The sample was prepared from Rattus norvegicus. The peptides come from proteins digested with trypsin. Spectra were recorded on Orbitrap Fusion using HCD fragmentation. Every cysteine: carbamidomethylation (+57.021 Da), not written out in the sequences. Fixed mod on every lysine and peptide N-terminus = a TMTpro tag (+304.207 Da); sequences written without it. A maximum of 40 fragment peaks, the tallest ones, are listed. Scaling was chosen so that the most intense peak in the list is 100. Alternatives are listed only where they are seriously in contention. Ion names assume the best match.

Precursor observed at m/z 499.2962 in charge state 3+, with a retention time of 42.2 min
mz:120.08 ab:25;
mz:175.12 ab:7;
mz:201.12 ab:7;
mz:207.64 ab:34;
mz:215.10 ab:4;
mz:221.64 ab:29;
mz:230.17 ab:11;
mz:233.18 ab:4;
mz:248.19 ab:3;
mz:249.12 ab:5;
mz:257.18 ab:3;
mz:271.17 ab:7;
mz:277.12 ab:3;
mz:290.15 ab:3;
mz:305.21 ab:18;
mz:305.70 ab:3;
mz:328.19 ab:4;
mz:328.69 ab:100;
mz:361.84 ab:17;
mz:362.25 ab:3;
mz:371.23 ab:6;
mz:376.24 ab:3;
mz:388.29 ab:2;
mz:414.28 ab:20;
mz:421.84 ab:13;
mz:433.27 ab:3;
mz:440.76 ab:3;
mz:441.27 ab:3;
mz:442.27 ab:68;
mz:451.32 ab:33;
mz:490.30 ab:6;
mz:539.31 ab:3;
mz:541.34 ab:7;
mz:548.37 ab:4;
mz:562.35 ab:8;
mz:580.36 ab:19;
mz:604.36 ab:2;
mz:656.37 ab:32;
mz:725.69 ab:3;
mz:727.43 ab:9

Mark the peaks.
y(1) +K 451.32
y(2) +E 580.36
y(3) +F 727.43
b(1) +H 442.27
b(1) 2+ 221.64
b(2) +V 541.34
b(2) 2+ 271.17
b(3) +D 656.37
b(3) 2+ 328.69
y(2)-H2O 562.35
a(1) 414.28
int(VD) 215.10
int(FE-CO) 249.12
int(FE) 277.12
int(VDI) 328.19
immonium F 120.08
whole tag 305.21

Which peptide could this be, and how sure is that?
HVDIFEK
Conf.: 99%

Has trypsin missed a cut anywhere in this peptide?
Zero.

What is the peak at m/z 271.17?
m/z 271.17 is labelled b(2) 2+, which refers to the first 2 residues (HV), charge 2+.